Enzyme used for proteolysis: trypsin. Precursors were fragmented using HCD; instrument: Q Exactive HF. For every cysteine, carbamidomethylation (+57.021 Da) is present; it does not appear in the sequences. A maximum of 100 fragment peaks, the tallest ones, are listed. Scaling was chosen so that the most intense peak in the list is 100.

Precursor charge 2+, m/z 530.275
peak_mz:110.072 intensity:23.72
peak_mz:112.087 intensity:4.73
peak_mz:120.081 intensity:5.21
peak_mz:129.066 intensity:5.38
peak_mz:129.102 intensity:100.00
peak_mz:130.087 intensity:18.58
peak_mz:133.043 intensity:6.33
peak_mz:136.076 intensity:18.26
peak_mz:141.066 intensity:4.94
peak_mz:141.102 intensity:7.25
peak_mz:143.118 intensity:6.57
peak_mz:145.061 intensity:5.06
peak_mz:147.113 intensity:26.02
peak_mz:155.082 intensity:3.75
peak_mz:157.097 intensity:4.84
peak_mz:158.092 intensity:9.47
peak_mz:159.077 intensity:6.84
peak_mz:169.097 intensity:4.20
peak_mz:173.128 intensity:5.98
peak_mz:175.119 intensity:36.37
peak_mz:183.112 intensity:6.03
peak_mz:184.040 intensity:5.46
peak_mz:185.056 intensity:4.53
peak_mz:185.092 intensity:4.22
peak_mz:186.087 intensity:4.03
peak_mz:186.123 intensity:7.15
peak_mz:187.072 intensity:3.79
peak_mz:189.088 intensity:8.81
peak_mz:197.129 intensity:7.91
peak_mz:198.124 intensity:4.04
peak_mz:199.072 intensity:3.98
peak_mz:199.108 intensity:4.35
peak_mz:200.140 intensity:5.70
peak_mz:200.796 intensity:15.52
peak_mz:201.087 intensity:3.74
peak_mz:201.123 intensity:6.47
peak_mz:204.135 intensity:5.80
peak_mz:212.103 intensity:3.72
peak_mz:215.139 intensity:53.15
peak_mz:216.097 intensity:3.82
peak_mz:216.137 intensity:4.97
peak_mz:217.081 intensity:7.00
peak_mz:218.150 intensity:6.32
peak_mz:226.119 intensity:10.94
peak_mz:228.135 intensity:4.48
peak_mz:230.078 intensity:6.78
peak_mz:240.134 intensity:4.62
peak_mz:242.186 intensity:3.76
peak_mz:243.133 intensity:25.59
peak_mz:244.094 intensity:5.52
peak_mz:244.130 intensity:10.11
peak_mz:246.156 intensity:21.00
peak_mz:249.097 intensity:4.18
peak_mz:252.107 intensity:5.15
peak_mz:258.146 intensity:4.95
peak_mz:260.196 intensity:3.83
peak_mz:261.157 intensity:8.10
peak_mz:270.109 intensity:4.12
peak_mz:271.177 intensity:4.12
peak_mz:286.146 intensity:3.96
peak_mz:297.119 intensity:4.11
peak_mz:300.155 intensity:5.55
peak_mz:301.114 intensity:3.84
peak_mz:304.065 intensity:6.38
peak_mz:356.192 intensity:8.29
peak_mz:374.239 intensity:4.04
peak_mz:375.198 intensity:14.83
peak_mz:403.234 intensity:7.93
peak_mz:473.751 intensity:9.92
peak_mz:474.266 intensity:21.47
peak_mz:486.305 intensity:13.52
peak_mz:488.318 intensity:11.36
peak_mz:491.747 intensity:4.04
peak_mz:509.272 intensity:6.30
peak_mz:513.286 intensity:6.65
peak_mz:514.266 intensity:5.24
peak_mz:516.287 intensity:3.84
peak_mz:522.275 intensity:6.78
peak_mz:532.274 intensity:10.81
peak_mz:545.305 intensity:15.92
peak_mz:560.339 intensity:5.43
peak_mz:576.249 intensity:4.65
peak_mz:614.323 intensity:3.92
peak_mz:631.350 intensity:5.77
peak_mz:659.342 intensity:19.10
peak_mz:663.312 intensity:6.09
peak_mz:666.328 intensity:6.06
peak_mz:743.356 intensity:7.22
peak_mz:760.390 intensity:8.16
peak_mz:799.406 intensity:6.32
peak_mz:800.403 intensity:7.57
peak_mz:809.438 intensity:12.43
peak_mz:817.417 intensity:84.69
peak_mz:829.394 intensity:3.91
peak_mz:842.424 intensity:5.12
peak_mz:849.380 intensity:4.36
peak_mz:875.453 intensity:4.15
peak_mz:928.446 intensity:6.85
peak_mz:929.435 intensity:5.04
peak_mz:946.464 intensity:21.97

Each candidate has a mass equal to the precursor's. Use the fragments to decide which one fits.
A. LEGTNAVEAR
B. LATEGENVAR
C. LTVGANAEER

A, peptide LEGTNAVEAR.

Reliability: 99%
Annotation: 112.087 (immonium R-NH3); 158.092 (y1-NH3); 175.119 (y1); 215.139 (a2); 243.133 (b2); 246.156 (y2); 300.155 (b3); 375.198 (y3); 474.266 (y4); 545.305 (y5); 659.342 (y6); 743.356 (y7-NH3); 760.390 (y7); 799.406 (y8-H2O); 817.417 (y8); 928.446 (y9-H2O); 929.435 (y9-NH3); 946.464 (y9)
Looks chimeric with: DNAQDKADAMEGQAK (3+), giving 147.113 (y1); 218.150 (y2); 230.078 (b2); 301.114 (b3); 532.274 (y5); 663.312 (y6); 849.380 (y8)